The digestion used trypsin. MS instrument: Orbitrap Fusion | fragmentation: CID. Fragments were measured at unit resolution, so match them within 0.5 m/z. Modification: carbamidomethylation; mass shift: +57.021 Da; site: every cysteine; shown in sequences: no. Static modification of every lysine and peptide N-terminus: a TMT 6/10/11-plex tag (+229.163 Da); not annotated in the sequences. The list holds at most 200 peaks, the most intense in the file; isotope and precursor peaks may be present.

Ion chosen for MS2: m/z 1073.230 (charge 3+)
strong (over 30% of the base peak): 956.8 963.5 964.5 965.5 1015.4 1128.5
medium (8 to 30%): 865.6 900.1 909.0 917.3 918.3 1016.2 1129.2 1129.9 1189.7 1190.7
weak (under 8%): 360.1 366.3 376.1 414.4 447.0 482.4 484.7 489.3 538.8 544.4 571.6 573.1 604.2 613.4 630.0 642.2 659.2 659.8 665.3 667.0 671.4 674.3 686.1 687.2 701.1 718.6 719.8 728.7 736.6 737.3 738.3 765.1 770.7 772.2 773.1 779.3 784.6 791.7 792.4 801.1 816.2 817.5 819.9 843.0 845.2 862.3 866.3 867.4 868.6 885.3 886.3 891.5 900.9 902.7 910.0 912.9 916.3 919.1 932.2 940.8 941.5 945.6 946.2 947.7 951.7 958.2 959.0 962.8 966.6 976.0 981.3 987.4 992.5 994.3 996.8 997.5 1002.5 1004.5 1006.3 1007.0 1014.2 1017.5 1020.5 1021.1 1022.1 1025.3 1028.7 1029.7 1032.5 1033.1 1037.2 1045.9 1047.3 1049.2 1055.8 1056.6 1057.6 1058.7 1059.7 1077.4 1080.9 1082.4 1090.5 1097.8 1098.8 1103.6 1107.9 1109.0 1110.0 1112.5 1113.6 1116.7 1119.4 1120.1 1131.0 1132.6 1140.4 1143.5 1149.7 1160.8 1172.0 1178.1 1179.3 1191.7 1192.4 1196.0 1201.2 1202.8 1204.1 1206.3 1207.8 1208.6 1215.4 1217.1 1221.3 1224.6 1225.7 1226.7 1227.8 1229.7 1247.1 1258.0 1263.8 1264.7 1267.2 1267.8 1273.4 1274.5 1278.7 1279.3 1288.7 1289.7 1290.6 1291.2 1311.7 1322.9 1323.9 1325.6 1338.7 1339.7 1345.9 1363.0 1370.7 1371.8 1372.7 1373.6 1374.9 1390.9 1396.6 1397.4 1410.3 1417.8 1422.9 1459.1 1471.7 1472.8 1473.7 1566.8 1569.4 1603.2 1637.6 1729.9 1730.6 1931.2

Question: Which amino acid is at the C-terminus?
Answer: K = lysine.

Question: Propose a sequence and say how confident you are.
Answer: NVEDETPQDLTEESLVLLPFDDLK [99%]

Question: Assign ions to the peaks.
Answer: 489.3 [y2], 604.2 [y3], 687.2 [b4], 816.2 [b5], 865.6 [b13²⁺ or y13-NH3²⁺], 866.3 [y5], 867.4 [y5+i], 900.1 [b14-H2O²⁺], 909.0 [b14²⁺], 917.3 [b6], 956.8 [b15-H2O²⁺], 963.5 [y6], 1015.4 [b16²⁺], 1128.5 [b18²⁺], 1189.7 [y8], 1190.7 [y8+i], 1288.7 [y9], 1370.7 [b10]

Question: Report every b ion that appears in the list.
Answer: b4, b5, b6, b10, b14, b16 and b18.

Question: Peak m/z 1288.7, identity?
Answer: Assignment for m/z 1288.7: y9, i.e. the last 9 residues (VLLPFDDLK), charge 1+.

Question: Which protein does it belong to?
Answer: NF-kappa-B inhibitor epsilon (NFKBIE, O00221), residues 467 to 490.